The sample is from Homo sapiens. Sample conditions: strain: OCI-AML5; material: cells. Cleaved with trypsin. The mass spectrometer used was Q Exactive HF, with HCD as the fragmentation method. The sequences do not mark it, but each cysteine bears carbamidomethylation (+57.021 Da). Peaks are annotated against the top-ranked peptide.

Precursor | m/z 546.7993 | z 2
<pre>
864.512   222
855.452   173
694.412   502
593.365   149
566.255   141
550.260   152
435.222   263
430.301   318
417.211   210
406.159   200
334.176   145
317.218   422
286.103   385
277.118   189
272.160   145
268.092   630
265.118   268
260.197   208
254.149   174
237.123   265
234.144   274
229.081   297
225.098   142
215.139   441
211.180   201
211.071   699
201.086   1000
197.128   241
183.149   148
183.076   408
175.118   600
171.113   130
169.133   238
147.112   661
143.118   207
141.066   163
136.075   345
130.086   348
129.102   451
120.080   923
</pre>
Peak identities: 129.102 is y_1-H2O, 130.086 is y_1-NH3, 136.075 is Y immonium, 143.118 is GI-CO internal, 147.112 is y_1, 171.113 is GI internal, 197.128 is IT-H2O internal, 201.086 is a_2, 211.071 is b_2-H2O, 215.139 is IT internal, 229.081 is b_2, 237.123 is TY-CO internal, 254.149 is GIT-H2O internal, 260.197 is y_2, 265.118 is TY internal, 268.092 is b_3-H2O, 272.160 is GIT internal, 286.103 is b_3, 317.218 is y_3, 334.176 is YLG internal, 430.301 is y_4, 435.222 is GITY internal, 593.365 is y_5, 694.412 is y_6, 864.512 is y_8
Sequences that fit:
1. (+26.02)-DSGITYLGIK (good, 85%)
Mods: an acetaldehyde adduct on the N-terminus; Mass error: -2.0 ppm; Explained intensity: 68%; Backbone bonds with an ion: 8 of 9; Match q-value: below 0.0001; Neutral mass: 1091.584 Da; Order not fixed by the main ion series: D1-S2